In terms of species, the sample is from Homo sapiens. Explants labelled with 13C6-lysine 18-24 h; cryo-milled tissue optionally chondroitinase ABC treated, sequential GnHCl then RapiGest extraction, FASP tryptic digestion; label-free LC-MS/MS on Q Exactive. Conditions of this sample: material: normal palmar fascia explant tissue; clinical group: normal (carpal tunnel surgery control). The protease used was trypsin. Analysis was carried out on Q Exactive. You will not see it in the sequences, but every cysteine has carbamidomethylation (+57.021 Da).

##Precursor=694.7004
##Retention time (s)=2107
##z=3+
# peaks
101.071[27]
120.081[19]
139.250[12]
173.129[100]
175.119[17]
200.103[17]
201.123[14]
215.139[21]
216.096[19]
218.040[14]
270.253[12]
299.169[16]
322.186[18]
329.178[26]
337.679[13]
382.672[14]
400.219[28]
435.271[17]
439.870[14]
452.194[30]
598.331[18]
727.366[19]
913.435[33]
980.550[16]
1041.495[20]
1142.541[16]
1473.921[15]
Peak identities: 175.12 y1, 322.19 y2, 435.27 y3, 598.33 y4, 727.37 y5, 913.44 y7, 1041.50 y8, 1142.54 y9, 201.12 b2, 329.18 b3, 400.22 b4, 173.13 a2, 200.10 QA internal, 215.14 IT internal, 216.10 TN internal, 299.17 QAV internal, 101.07 Q immonium, 120.08 F immonium
Interpretation: SLQAVITNLTQGEEYLFR, 99%
Calculated mass: 2081.0793 Da
Precursor error: +0.0 ppm
Matched intensity: 76%
Measured neutral mass: 2081.079 Da
Order not shown by the fragments: S1-L2, V5-L9, G12-E13